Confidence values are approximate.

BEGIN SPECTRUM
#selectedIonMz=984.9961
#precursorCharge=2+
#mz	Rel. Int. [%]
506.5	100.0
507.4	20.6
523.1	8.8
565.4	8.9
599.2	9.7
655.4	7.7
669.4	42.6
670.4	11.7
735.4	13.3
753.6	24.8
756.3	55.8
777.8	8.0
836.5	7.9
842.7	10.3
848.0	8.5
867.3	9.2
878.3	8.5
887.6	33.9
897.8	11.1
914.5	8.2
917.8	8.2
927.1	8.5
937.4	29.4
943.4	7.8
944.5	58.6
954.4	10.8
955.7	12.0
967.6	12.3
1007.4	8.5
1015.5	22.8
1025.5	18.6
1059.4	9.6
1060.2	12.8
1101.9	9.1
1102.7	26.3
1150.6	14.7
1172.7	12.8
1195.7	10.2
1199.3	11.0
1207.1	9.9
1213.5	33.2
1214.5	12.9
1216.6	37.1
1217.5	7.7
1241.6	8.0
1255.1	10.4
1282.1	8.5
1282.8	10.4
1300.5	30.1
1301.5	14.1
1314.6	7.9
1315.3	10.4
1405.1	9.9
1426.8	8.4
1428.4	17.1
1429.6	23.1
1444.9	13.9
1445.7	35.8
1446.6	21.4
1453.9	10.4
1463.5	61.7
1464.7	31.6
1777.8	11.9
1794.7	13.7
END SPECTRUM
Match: GLDVGVLVNSAGMSYPYAR, probability 99%
Mods: none
Bond coverage: 9 of 18
Observed mass: 1967.978 Da
Annotation:
mz,ion
506.5,y4
507.4,y4 13C
523.1,b6-H2O
669.4,y5
670.4,y5 13C
735.4,b8-H2O
753.6,b8
756.3,y6
842.7,y16++
887.6,y7
937.4,b10-NH3
944.5,y8
954.4,b10
1015.5,y9
1025.5,b11
1102.7,y10
1195.7,b13-H2O
1213.5,b13
1214.5,b13 13C
1216.6,y11
1217.5,y11 13C
1282.8,b14-H2O
1300.5,b14
1301.5,b14 13C
1445.7,b15-H2O
1446.6,b15-H2O 13C
1463.5,b15
1464.7,b15 13C
1777.8,b18-NH3

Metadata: The sample was sourced from Oryza sativa. Recorded for this sample: material: undifferentiated cultured cells; extract: tryptic digest. Proteins were cut into peptides with trypsin. Spectra from LTQ Orbitrap. Fragment tolerance: 0.5 m/z.